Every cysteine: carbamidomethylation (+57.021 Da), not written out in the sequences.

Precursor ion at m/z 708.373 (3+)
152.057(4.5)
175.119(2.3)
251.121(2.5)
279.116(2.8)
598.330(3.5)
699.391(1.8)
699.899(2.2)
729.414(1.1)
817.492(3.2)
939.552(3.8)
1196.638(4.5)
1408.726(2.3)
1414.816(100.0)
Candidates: {"ISNVTSLPDPCPLPDEIKK": "60%"}
Annotation:
152.057(4.5) [unassigned]
175.119(2.3) [unassigned]
251.121(2.5) [unassigned]
279.116(2.8) [unassigned]
598.330(3.5) [unassigned]
699.391(1.8) [unassigned]
699.899(2.2) [unassigned]
729.414(1.1) [y6]
817.492(3.2) [unassigned]
939.552(3.8) [y8]
1196.638(4.5) [y10]
1408.726(2.3) [y12]
1414.816(100.0) [unassigned]

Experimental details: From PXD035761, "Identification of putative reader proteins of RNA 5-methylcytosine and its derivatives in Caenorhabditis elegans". The sample under study is from Caenorhabditis elegans. Sample conditions: material: whole worm lysate, RNA bait pulldown; time: gravid adult; medium: NGM plates with E. coli HB101. The enzyme used for digestion was trypsin. Instrument: Q Exactive. Fragment peaks have been charge-reduced to 1+ wherever their charge could be determined.